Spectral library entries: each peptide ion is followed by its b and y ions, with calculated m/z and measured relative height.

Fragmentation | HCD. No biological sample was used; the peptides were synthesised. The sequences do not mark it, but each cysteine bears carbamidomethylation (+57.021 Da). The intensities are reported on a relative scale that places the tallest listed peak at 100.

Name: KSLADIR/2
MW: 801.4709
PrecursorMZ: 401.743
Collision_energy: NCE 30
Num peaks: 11
175.119 29 y(1)
216.134 5 b(2)
258.145 1 b(5)++
288.203 41 y(2)
294.179 1 y(5)++
403.230 6 y(3)
474.267 20 y(4)
515.282 3 b(5)
587.351 36 y(5)
628.366 1 b(6)
674.383 100 y(6)

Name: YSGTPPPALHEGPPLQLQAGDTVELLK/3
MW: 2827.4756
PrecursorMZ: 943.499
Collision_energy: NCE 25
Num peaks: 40
147.113 4 y(1)
251.103 21 b(2)
260.197 3 y(2)
308.124 7 b(3)
373.281 3 y(3)
409.172 39 b(4)
502.324 3 y(4)
506.225 4 b(5)
537.295 2 y(10)++
593.838 3 y(11)++
603.277 1 b(6)
652.817 1 b(13)++
657.867 3 y(12)++
702.440 4 y(6)
757.886 2 b(15)++
762.935 1 y(14)++
811.462 8 y(15)++
817.467 2 y(7)
821.915 5 b(16)++
839.972 3 y(16)++
874.488 18 y(8)
878.457 6 b(17)++
884.451 2 b(9)
904.494 2 y(17)++
942.486 3 b(18)++
945.525 21 y(9)
973.023 3 y(18)++
1021.510 1 b(10)
1029.565 2 y(19)++
1073.584 12 y(10)
1113.610 7 y(21)++
1162.136 22 y(22)++
1186.668 11 y(11)
1207.574 2 b(12)
1210.663 100 y(23)++
1228.608 2 b(24)++
1289.697 3 y(25)++
1314.726 3 y(12)
1333.213 2 y(26)++
1427.810 1 y(13)

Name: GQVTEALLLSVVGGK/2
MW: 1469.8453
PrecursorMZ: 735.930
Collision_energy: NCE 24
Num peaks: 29
147.113 2 y(1)
186.087 100 b(2)
204.134 6 y(2)
261.156 35 y(3)
285.156 42 b(3)
360.224 21 y(4)
386.203 20 b(4)
459.293 16 y(5)
515.246 11 b(5)
543.332 1 y(11)++
546.325 69 y(6)
586.283 15 b(6)
593.856 2 y(12)++
643.390 4 y(13)++
659.409 64 y(7)
699.367 22 b(7)
707.419 1 y(14)++
772.493 62 y(8)
812.451 23 b(8)
885.577 45 y(9)
925.535 14 b(9)
956.614 52 y(10)
1012.567 4 b(10)
1085.656 33 y(11)
1111.636 1 b(11)
1186.704 68 y(12)
1210.704 2 b(12)
1285.773 24 y(13)
1324.747 1 b(14)

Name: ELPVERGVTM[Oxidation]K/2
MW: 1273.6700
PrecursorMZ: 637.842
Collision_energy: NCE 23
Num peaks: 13
147.113 2 y(1)
243.134 8 b(2)
294.148 3 y(2)
395.196 3 y(3)
516.779 100 y(9)++
573.321 14 y(10)++
707.387 2 y(6)
836.429 2 y(7)
880.489 4 b(8)
935.498 1 y(8)
981.536 3 b(9)
1032.551 20 y(9)
1128.572 1 b(10)

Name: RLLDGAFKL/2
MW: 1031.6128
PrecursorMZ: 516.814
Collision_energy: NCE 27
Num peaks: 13
132.102 2 y(1)
260.197 18 y(2)
313.685 1 b(6)++
383.277 2 b(3)
407.265 4 y(3)
451.266 4 b(8)++
498.303 17 b(4)
535.324 9 y(5)
555.325 3 b(5)
626.362 31 b(6)
773.430 100 b(7)
876.519 1 y(8)
901.525 6 b(8)

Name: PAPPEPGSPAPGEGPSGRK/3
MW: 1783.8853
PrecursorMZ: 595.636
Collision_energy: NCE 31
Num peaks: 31
147.113 6 y(1)
169.097 21 b(2)
266.150 4 b(3)
272.664 7 y(5)++
301.174 18 y(6)++
360.235 2 y(3)
363.203 1 b(4)
365.696 3 y(7)++
394.206 2 y(8)++
442.733 100 y(9)++
447.267 2 y(4)
492.245 8 b(5)
526.778 11 y(11)++
544.320 12 y(5)
598.805 1 y(13)++
601.342 19 y(6)
646.320 1 b(7)
647.331 32 y(14)++
711.852 2 y(15)++
730.384 4 y(7)
733.352 42 b(8)
760.379 22 y(16)++
787.406 12 y(8)
808.905 32 y(17)++
844.424 3 y(18)++
884.458 30 y(9)
901.441 9 b(10)
955.496 2 y(10)
1052.548 3 y(11)
1196.602 1 y(13)
1293.655 2 y(14)

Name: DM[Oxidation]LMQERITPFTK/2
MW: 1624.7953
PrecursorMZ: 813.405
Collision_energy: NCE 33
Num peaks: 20
147.113 40 y(1)
248.160 80 y(2)
263.070 78 b(2)
376.154 40 b(3)
395.229 12 y(3)
460.702 5 b(7)++
492.282 100 y(4)
593.329 18 y(5)
616.294 7 b(10)++
682.374 8 y(11)++
755.891 7 y(12)++
862.515 15 y(7)
920.396 5 b(7)
991.557 16 y(8)
1033.480 5 b(8)
1119.616 33 y(9)
1134.528 50 b(9)
1250.656 35 y(10)
1363.740 15 y(11)
1378.649 7 b(11)

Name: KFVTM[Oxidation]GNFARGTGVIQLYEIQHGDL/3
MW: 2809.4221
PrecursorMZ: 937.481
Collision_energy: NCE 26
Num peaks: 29
132.102 5 y(1)
276.171 21 b(2)
375.239 26 b(3)
441.209 100 y(4)
476.287 7 b(4)
569.268 26 y(5)
608.304 8 y(10)++
623.322 7 b(5)
682.352 24 y(6)
692.346 6 b(13)++
741.880 34 b(14)++
798.422 55 b(15)++
811.394 12 y(7)
862.451 42 b(16)++
918.993 41 b(17)++
974.458 34 y(8)
1000.525 25 b(18)++
1065.046 41 b(19)++
1066.050 14 y(19)++
1087.542 20 y(9)
1094.561 21 y(20)++
1121.588 33 b(20)++
1168.079 13 y(21)++
1168.593 13 b(10)
1185.617 46 b(21)++
1215.600 47 y(10)
1218.602 38 y(22)++
1268.137 25 y(23)++
1341.671 18 y(24)++

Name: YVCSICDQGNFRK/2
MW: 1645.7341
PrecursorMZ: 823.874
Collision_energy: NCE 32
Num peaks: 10
263.139 39 b(2)
423.170 16 b(3)
692.808 38 y(11)++
742.343 12 y(12)++
749.405 71 y(6)
864.432 37 y(7)
1024.463 100 y(8)
1137.547 18 y(9)
1224.579 59 y(10)
1384.610 39 y(11)

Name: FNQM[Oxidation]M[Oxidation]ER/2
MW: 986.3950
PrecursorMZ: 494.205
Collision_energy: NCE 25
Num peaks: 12
175.119 14 y(1)
262.119 58 b(2)
304.162 14 y(2)
363.649 36 y(5)++
390.177 12 b(3)
420.671 67 y(6)++
451.197 23 y(3)
537.213 4 b(4)
598.232 49 y(4)
726.291 100 y(5)
813.291 1 b(6)
840.334 29 y(6)

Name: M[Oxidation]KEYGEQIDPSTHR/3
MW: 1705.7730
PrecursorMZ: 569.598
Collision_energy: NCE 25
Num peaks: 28
175.119 2 y(1)
276.138 4 b(2)
299.159 49 y(5)++
312.178 1 y(2)
356.672 15 y(6)++
377.657 5 b(6)++
405.180 3 b(3)
413.214 9 y(7)++
441.687 28 b(7)++
477.244 4 y(8)++
498.229 8 b(8)++
500.258 5 y(4)
541.765 1 y(9)++
555.742 29 b(9)++
568.244 5 b(4)
570.276 100 y(10)++
597.310 88 y(5)
625.265 3 b(5)
651.807 5 y(11)++
712.337 43 y(6)
716.329 6 y(12)++
754.308 15 b(6)
780.376 2 y(13)++
825.421 13 y(7)
882.366 30 b(7)
953.480 2 y(8)
995.450 5 b(8)
1110.477 14 b(9)

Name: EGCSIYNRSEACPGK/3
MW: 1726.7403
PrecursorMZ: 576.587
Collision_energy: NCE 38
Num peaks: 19
147.113 27 y(1)
187.071 5 b(2)
204.134 31 y(2)
301.187 100 y(3)
347.102 5 b(3)
452.719 5 y(8)++
461.218 9 y(4)
509.740 16 y(9)++
532.255 9 y(5)
591.272 71 y(10)++
647.814 18 y(11)++
661.297 2 y(6)
691.330 27 y(12)++
748.329 5 y(7)
771.345 3 y(13)++
799.856 1 y(14)++
904.431 4 y(8)
1018.473 5 y(9)
1181.537 7 y(10)